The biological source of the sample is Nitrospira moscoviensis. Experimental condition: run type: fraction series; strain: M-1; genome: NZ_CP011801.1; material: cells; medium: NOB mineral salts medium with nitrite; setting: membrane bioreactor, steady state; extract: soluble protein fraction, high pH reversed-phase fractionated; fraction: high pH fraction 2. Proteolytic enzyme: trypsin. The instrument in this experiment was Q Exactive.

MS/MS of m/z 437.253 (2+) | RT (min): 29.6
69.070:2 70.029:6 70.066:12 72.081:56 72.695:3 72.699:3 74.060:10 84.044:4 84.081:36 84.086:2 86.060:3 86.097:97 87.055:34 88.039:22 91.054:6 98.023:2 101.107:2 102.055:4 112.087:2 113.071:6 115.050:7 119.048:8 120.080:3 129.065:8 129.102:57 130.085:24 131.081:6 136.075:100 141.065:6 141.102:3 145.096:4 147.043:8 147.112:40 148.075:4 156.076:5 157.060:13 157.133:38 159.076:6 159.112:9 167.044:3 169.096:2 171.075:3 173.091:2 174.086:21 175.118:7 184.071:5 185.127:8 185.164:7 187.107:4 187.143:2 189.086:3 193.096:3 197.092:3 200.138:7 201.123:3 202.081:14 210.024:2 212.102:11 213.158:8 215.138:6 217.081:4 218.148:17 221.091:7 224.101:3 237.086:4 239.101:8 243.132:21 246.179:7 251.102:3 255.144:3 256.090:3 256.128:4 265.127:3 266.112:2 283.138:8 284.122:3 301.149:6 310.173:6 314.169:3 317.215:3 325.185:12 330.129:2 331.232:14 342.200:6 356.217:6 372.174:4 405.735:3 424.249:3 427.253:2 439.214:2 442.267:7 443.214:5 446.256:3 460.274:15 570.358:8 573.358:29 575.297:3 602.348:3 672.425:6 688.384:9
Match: NSVIELAK [almost certain]
PTMs: none
Molecular formula: C38H68N10O13
Monoisotopic mass: 872.4967 Da
Intensity explained: 50%
Backbone bonds with an ion: 6 of 7
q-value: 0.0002
Organism: Nitrospira moscoviensis
Neutral mass: 872.491 Da
Order taken from the database: N1-S2
Assigned peaks: imm(V) = 72.081; imm(E-H2O) = 84.044; imm(K-NH3) = 84.081; imm(L/I) = 86.097; a1+ = 87.055; imm(K) = 101.107; imm(E) = 102.055; y1-H2O+ = 129.102; y1-NH3+ = 130.085; y1+ = 147.112; a2+ = 174.086; b2-H2O+ = 184.071; y2-H2O+ = 200.138; y2-NH3+ = 201.123; b2+ = 202.081; y2+ = 218.148; b3-H2O+ = 283.138; b3-NH3+ = 284.122; b3+ = 301.149; ELA internal = 314.169; y3+ = 331.232; VIE internal = 342.200; IEL internal = 356.217; IELA internal = 427.253; y4-H2O+ = 442.267; y4+ = 460.274; y5+ = 573.358; y6+ = 672.425